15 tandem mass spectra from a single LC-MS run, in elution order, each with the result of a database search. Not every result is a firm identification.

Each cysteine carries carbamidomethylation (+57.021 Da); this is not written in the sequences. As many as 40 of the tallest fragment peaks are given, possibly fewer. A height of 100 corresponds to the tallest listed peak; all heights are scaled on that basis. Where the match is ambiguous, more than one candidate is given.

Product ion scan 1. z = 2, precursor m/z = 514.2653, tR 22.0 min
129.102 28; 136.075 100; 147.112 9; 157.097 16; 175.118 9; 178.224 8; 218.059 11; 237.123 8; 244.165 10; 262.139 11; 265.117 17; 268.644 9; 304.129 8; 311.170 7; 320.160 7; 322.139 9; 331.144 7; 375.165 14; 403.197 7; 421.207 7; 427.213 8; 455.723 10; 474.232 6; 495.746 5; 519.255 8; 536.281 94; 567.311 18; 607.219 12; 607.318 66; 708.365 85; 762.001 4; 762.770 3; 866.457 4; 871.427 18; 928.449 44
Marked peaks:
mz,ion
136.075,Imm-Y
536.281,y4
708.365,y6
607.318,y5
928.449,y8
129.102,a2
871.427,y7
265.117,internal YT
157.097,b2
455.723,y8-H2O++
268.644,y4++
175.118,y1
322.139,internal GYT
237.123,internal YT-CO
304.129,internal GYT-H2O
427.213,y7-H2O++
519.255,y4-NH3
320.160,b3
403.197,b4-H2O
421.207,b4
474.232,b5-H2O
Best hit: VGYTAPTYR
Estimated probability: 0.99
Also possible: none found
Share of listed intensity explained: 82%; Taxon: Mycolicibacterium smegmatis

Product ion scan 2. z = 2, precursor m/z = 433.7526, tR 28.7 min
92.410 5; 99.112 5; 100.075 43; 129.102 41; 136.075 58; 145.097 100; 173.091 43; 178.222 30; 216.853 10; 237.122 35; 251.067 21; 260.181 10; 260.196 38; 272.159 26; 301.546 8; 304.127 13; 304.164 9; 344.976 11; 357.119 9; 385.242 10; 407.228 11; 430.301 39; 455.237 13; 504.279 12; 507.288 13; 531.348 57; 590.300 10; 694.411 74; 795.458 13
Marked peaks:
mz,ion
145.097,a2
694.411,y6
136.075,Imm-Y
531.348,y5
173.091,b2
129.102,y1-H2O
430.301,y4
260.196,y2
272.159,internal TGL
795.458,y7
385.242,internal TGLL
Best hit: ATYTGLLK
Estimated probability: 0.99
Also possible: none found
Share of listed intensity explained: 65%; Taxon: Mycolicibacterium smegmatis

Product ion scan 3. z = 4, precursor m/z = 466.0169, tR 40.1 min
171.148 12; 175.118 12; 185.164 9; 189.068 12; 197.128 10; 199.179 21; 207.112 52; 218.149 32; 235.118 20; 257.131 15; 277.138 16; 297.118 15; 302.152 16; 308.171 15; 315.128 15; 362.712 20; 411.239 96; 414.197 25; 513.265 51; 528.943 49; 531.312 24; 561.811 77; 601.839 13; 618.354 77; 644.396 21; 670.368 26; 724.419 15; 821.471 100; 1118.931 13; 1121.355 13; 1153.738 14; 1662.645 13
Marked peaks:
mz,ion
821.471,y7
411.239,y7++
618.354,y11++
561.811,y10++
513.265,b5
414.197,internal VENA
235.118,internal PH
362.712,y6++
302.152,internal IGM
297.118,internal ENA-H2O
315.128,internal ENA
724.419,y6
189.068,internal GM
175.118,y1
171.148,a2
Best hit: VVENAIIGMLPHNKLGR
Estimated probability: 0.90
Also possible: none found
Share of listed intensity explained: 61%; Taxon: Mycolicibacterium smegmatis

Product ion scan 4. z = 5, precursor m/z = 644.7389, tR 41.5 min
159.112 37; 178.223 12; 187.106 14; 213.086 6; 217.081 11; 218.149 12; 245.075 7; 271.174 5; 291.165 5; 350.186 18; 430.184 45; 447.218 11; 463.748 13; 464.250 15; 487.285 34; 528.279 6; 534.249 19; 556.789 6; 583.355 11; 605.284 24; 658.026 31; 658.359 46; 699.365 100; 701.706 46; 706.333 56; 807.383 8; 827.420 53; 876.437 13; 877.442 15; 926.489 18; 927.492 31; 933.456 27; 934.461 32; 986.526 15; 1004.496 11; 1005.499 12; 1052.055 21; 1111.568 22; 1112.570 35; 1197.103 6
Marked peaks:
mz,ion
699.365,y7
658.359,b20+++ M+1
701.706,b21+++
487.285,y5
658.026,b20+++
1052.055,b21++
350.186,y7++
187.106,y4-NH3++
291.165,y3
Best hit: GVDALRNPKPAADAARPTLGMMSSLPDPVGSK
Estimated probability: 0.60
Also possible: none found
Further peaks fit a co-eluting peptide: RAELLDEVAGGITASGGDAK, 3+, precursor 644.00. Ions: y2 218.149, y5 447.218, y6 534.249, b5 583.355, y7 605.284, y8 706.333, b7 827.420, y10 876.437, b8 926.489, y11 933.456, y12 1004.496, b11 1111.568

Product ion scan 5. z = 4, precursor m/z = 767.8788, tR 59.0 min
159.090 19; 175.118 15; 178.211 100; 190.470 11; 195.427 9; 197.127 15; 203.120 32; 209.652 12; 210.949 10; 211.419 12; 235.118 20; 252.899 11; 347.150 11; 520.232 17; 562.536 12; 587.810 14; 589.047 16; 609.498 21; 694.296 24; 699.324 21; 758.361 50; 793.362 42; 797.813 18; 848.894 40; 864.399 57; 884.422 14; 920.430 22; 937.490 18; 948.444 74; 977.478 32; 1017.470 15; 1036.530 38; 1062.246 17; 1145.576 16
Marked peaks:
mz,ion
948.444,b20++
864.399,y7
793.362,y6
848.894,b17++
977.478,y8
694.296,y5
699.324,b14++
235.118,b2
159.090,Imm-W
520.232,b10++
197.127,internal PV
175.118,y1
884.422,b18++
Best hit: HPDEPAGTPHVTSALADAAGPVIAVSDWMR
Estimated probability: 0.90
Also possible: none found
Share of listed intensity explained: 46%; Taxon: Mycolicibacterium smegmatis

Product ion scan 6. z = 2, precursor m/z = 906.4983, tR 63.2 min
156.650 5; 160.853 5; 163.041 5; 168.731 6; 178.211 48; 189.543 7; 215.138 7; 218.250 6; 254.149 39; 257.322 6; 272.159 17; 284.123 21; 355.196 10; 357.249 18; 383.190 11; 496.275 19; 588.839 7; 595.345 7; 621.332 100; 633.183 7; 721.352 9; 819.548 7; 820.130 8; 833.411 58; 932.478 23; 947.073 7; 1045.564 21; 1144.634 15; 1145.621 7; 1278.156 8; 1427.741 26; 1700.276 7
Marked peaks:
mz,ion
621.332,y5
833.411,y7
254.149,b3-H2O
1427.741,y13
932.478,y8
1045.564,y9
284.123,internal PDA
496.275,internal PDAVL
272.159,b3
1144.634,y10
383.190,internal GLPD
595.345,internal PDAVLV
215.138,b2
Best hit: LTGLPDAVLVPDPTTFR
Estimated probability: 0.99
Also possible: none found
Share of listed intensity explained: 67%; Taxon: Mycolicibacterium smegmatis

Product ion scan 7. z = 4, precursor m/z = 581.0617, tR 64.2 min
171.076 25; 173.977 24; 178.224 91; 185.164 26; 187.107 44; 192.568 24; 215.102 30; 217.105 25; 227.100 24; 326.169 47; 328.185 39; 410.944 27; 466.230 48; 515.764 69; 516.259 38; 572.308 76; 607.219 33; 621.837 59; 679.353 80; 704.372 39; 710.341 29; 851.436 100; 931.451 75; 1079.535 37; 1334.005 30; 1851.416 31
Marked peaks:
mz,ion
851.436,b8
679.353,y12++
572.308,y10++
931.451,y8
515.764,y9++
621.837,y11++
466.230,y8++
326.169,internal PLD
187.107,internal DV-CO
328.185,internal LDV
704.372,b7
1079.535,b10
215.102,internal DV
Best hit: GIHPLDAFLDVLVDNGEKNVR
Estimated probability: 0.90
Also possible: none found
Share of listed intensity explained: 64%; Taxon: Mycolicibacterium smegmatis

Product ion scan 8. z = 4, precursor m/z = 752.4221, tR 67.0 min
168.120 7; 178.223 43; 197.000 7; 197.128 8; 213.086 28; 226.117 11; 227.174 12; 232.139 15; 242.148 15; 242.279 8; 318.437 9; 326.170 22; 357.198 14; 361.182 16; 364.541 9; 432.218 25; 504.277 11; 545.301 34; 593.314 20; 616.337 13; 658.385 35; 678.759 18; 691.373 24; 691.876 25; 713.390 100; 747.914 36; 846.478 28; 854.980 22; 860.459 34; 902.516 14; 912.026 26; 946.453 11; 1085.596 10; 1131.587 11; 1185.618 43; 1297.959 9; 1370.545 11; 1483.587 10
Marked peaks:
mz,ion
713.390,y7
1185.618,y11
747.914,b13++
860.459,y8
213.086,internal DP
691.876,b12++ M+1
691.373,b12++
326.170,internal DPL
854.980,b15++
593.314,y11++
242.148,b2
357.198,y7++
902.516,b16-H2O++
616.337,y6
227.174,internal LL
504.277,internal LKFD
226.117,internal PQ
1085.596,b9
Best hit: LQKDPLKFDAPQLLTLPDIFPNGLANK
Estimated probability: 0.90
Also possible: none found
Share of listed intensity explained: 57%; Taxon: Mycolicibacterium smegmatis
Further peaks fit a co-eluting peptide: TGAGSFDPQNDDYLILLAEGR, 3+, precursor 751.37. Ions: y2 232.139, y3 361.182, y4 432.218, y5 545.301, y6 658.385

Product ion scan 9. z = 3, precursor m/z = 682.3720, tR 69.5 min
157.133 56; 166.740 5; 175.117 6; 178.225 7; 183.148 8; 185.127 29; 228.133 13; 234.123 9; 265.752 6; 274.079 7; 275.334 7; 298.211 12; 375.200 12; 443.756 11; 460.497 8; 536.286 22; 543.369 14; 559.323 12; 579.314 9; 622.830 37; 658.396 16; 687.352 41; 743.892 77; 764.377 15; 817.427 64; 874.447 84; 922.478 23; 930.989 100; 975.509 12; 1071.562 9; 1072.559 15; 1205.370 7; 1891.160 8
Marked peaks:
mz,ion
930.989,y16++
874.447,y15++
743.892,y13++
817.427,y14++
157.133,a2
687.352,y12++
622.830,y11++
185.127,b2
922.478,y16-NH3++
658.396,y5
543.369,y4
228.133,internal LN
298.211,b3
559.323,b5
375.200,internal LNF
443.756,y7++
579.314,y10++
175.117,y1
Best hit: AILNFLESGVDLDDVLRR
Estimated probability: 0.99
Also possible: none found
Share of listed intensity explained: 81%; Taxon: Mycolicibacterium smegmatis

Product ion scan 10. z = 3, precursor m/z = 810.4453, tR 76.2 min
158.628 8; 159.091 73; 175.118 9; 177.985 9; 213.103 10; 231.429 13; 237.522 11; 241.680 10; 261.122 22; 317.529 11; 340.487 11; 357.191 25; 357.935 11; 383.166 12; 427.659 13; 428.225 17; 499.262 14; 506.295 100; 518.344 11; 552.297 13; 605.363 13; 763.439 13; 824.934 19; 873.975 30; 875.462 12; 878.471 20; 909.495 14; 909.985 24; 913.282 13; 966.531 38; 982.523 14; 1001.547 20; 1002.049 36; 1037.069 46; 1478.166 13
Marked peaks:
mz,ion
506.295,y4
159.091,Imm-W
1037.069,y20++
1002.049,b20-H2O++
873.975,y16++
357.191,b3
261.122,internal PY
1001.547,y19++
428.225,b4
909.495,y17++
499.262,b5
982.523,y8
605.363,y5
383.166,internal GTSH
Best hit: LGWAALAVGTSHAVLDYVVPYVK
Estimated probability: 0.90
Also possible: none found
Share of listed intensity explained: 60%

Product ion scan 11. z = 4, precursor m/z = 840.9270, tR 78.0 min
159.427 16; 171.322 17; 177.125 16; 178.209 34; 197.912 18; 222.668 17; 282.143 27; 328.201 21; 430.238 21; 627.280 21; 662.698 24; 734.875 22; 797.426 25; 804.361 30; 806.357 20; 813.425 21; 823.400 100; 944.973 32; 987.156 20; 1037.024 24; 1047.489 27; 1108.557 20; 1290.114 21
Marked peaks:
mz,ion
944.973,b17++
804.361,y7
1047.489,y10
1037.024,b19++
430.238,y4
Best hit: DAETKQFVAAINDRLTDLAAAVTAAENMPSAR
Estimated probability: 0.60
Also possible: none found

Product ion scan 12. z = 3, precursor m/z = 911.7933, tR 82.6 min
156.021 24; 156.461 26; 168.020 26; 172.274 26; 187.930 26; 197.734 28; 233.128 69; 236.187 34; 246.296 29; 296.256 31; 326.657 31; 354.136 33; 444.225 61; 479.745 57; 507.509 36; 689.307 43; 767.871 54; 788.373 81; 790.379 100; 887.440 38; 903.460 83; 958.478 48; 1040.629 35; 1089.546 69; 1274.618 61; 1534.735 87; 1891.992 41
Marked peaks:
mz,ion
790.379,y6
1534.735,y13
903.460,y7
788.373,b7
1089.546,y8
1274.618,y11
767.871,y13++
958.478,b9
689.307,b6
887.440,b8
Best hit: M[Oxidation]VAGWQVVALQPYGGAWLNSWLDR
Estimated probability: 0.90
Also possible: none found
Share of listed intensity explained: 52%; Taxon: Mycolicibacterium smegmatis

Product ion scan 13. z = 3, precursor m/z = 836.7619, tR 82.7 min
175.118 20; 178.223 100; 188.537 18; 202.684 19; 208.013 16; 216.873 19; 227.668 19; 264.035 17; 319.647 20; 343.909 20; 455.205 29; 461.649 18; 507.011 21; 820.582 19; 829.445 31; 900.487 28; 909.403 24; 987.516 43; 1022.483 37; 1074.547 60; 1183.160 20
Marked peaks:
mz,ion
1074.547,y10
987.516,y9
1022.483,b10
829.445,y7
455.205,b9++
900.487,y8
909.403,b9
175.118,y1
Best hit: LDGVHSADNIVEAISSAVQQIADR
Estimated probability: 0.90
Also possible: none found
Share of listed intensity explained: 45%; Taxon: Mycolicibacterium smegmatis

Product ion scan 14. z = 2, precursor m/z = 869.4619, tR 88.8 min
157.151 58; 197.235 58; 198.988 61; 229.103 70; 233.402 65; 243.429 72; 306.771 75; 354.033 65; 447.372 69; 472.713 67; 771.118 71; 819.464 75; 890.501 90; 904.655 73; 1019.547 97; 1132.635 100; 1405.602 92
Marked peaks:
mz,ion
1132.635,y10
1019.547,y9
890.501,y8
819.464,y7
Best hit: GGIQSYLEAFVGELVR
Estimated probability: 0.90
Also possible: none found
Share of listed intensity explained: 29%; Taxon: Mycolicibacterium smegmatis

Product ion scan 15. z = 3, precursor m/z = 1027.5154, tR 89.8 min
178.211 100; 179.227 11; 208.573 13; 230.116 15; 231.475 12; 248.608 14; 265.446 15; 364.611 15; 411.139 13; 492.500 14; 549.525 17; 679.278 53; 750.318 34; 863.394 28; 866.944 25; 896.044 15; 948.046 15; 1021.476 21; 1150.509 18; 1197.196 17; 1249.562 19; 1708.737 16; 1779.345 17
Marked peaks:
mz,ion
679.278,y6
750.318,y7
863.394,y8
866.944,b18++
1021.476,y10
1249.562,y12
1150.509,y11
Best hit: DGLISAAHDLAEGGLIQAVVESALAGETGCR
Estimated probability: 0.60
Also possible: none found

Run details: This one is from Mycolicibacterium smegmatis. Conditions of this sample: material: cells; genotype: ApeB-FLAG; treatment: anhydrotetracycline induction; dose: 10 ng/mL anhydrotetracycline; time: stationary phase (24 h); medium: Middlebrook 7H9 with 0.2% glycerol and 0.05% Tween 80; extract: anti-FLAG immunoprecipitation eluate. The peptides come from proteins digested with trypsin. Spectra were acquired by HCD fragmentation; the instrument was Orbitrap Fusion Lumos.